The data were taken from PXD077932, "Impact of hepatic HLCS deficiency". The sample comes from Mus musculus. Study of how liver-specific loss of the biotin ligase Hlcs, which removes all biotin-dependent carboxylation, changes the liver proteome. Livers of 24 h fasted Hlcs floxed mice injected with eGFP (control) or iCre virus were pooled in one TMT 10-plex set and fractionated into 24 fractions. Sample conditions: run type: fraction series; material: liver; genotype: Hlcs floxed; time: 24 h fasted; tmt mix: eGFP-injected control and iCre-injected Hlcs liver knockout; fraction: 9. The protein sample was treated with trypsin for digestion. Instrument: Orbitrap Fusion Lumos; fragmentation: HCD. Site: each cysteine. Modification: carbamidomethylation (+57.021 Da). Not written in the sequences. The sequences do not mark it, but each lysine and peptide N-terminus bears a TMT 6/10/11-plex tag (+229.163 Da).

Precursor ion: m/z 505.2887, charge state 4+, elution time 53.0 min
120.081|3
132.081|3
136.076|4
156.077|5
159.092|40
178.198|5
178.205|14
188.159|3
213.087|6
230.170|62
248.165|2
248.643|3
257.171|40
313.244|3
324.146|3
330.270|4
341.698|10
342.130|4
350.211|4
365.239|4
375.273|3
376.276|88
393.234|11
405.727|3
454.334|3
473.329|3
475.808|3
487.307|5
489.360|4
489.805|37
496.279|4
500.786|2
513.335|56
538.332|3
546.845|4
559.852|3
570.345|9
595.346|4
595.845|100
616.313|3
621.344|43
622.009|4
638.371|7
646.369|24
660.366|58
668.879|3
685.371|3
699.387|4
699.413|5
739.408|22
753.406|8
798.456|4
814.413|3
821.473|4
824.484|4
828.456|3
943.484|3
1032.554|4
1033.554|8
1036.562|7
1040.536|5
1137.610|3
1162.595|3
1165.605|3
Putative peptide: YLDKPDEWHK (confident)
Modifications: only the fixed ones; Mass error: +0.8 ppm; Share of listed intensity explained: 77%; Cleavages seen: 8 of 9; Taxon: Mus musculus; Measured neutral mass: 2017.126 Da; Peptide ends: one end was not made by the enzyme
Fragment ions:
595.845: b6++
376.276: y1+
230.170: intact tag
660.366: b7++
513.335: y2+
621.344: b3+
257.171: y2++
159.092: imm W
489.805: b4++
393.234: b1+
341.698: y3-NH3++
570.345: DKP internal
753.406: b8++
213.087: PD internal
1040.536: y6+
699.413: y3+
350.211: y3++
136.076: imm Y
365.239: a1+
342.130: PDE internal
699.387: KPDE internal
828.456: y4+
324.146: WH internal
405.727: y4-H2O++
943.484: y5+
538.332: b5++
685.371: DKPD internal
500.786: parent-H2O++++